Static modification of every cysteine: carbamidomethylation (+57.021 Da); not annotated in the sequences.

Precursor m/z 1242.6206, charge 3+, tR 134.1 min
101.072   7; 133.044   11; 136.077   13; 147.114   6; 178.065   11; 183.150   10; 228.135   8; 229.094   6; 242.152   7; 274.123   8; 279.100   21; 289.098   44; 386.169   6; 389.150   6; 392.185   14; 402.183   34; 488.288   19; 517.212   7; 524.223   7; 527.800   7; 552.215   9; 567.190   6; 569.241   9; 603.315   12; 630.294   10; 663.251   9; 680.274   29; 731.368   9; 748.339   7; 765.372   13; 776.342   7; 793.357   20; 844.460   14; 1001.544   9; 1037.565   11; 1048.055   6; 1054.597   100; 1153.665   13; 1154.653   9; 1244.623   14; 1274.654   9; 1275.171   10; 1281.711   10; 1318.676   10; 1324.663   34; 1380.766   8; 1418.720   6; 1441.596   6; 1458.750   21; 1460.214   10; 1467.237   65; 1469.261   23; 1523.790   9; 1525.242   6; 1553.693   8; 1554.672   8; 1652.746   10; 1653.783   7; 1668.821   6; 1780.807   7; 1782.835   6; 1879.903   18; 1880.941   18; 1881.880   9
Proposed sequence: YDICQLPSNSPIEDDRAEEIVQVPILQDNNIK [confident]
Monoisotopic mass: 3724.8254 Da
Error: +3.9 ppm
Cleavages seen: 16 of 31
From protein: Type 2C protein phosphatase (PTC5, Q5A388)
Location: 165-196
Precursor neutral mass: 3724.840 Da
Residues the ladder does not order: Y1-D2, S8-S10, P11-I20, P24-I25, N29-I31
Peak assignments: 1054.60: y9; 1467.24: y26^2; 289.10: CQ internal; 402.18: ICQ internal; 680.27: b5; 1458.75: y26-NH3^2; 279.10: b2; 793.36: b6; 488.29: y4; 392.19: b3; 844.46: y7; 136.08: immonium Y; 1153.67: y10; 603.32: y5; 1037.57: y9-NH3; 133.04: immonium C(cam); 1281.71: y11; 731.37: y6; 552.22: b4; 1274.65: y22^2; 663.25: b5-NH3; 1523.79: y27^2; 274.12: IC internal; 1380.77: y12; 228.14: VQ internal; 776.34: b6-NH3; 101.07: immonium Q; 517.21: DICQ internal; 527.80: y9^2; 242.15: QL internal; 524.22: a4; 1418.72: y25^2; 389.15: DIC internal; 386.17: PSNS internal; 229.09: NN internal; 147.11: y1

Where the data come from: The biological material was derived from Candida albicans. The sample: material: isolated mitochondria; extract: FASP trypsin digest. The proteins were cleaved with trypsin. Recorded with HCD fragmentation (instrument: LTQ Orbitrap Elite).